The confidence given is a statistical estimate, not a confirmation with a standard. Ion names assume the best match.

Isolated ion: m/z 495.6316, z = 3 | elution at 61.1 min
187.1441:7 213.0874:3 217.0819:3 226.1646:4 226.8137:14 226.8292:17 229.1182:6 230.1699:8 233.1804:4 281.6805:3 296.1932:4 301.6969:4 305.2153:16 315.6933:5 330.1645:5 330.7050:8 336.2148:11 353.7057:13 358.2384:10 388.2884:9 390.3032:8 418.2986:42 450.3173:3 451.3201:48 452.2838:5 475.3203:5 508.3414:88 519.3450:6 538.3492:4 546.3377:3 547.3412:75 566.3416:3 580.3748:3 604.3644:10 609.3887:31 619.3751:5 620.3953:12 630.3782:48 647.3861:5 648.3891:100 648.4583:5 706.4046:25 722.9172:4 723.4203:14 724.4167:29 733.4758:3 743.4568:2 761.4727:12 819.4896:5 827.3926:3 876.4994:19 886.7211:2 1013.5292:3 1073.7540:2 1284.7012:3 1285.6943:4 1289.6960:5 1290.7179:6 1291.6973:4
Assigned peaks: {"y1": 451.3201, "y1(2+)": 226.1646, "y2": 508.3414, "y3": 609.3887, "y4": 724.4167, "b1": 418.2986, "b2": 547.3412, "b3": 648.3891, "b4": 761.4727, "b5": 876.4994, "y3-18(2+)": 296.1932, "y4-18": 706.4046, "y4-18(2+)": 353.7057, "y5-18": 819.4896, "b3-18": 630.3782, "b4-18": 743.4568, "a1": 390.3032, "a2": 519.3450, "a3": 620.3953, "a4": 733.4758, "int DT": 217.0819, "int LD": 229.1182, "int TLD": 330.1645, "cleaved tag": 305.2153}
What it could be: {"[TMTpro]-LETLDTGK[TMTpro]": "99%"}
Modifications: a TMTpro tag on the N-terminus and a TMTpro tag on K8
Formula: C53[13C]14H115N11[15N]4O21
Theoretical neutral mass: 1483.8743 Da
Explained intensity: 75%
Backbone bonds with an ion: 7 of 7
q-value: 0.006
Neutral mass: 1483.873 Da
Stretches of unproven order: none

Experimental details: Digestion protease: trypsin. The mass spectrometer was Orbitrap Fusion Lumos.